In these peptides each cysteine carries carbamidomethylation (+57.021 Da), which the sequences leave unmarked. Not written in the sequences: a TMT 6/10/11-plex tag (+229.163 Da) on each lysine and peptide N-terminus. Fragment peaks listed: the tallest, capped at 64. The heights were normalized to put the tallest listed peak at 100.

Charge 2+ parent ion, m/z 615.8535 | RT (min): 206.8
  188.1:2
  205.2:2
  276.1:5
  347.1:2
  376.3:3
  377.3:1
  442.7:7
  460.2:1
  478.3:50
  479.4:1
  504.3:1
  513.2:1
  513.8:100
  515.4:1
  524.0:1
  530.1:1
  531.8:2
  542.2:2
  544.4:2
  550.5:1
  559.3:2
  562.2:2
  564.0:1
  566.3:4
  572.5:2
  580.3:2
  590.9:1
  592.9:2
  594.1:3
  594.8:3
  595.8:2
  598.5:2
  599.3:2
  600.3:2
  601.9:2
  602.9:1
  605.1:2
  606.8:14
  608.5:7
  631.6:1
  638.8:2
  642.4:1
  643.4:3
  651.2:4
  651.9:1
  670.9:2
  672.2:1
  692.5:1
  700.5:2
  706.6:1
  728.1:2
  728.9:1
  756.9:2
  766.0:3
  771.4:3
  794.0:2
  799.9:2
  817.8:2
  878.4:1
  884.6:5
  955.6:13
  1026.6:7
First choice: ALQASALAAW
Match probability: 0.99
PTMs: only the fixed ones
Calculated monoisotopic mass: 1229.6971 Da
Mass error: -3.8 ppm
Intensity explained: 16%
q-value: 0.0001
Protein: Fructose-bisphosphate aldolase B (Aldob, P00884)
Species: Rattus norvegicus
Neutral mass: 1229.692 Da
Residues the ladder does not order: A1-A6
Fragment matches: y1 at 205.2, y2 at 276.1, y3 at 347.1, b6 at 771.4, b7 at 884.6, b8 at 955.6, b9 at 1026.6, precursor-18^2 at 606.8

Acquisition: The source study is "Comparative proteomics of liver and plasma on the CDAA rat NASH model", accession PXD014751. This sample is of Rattus norvegicus origin. Conditions of this sample: strain: Han Wistar (RjHan:WI); time: 12 weeks on diet; diet: CDAA and CSAA animals mixed in one TMT plex. The protease here was trypsin. Instrument and fragmentation method: Orbitrap Fusion Lumos, CID. Fragments were measured at unit resolution, so match them within 0.5 m/z.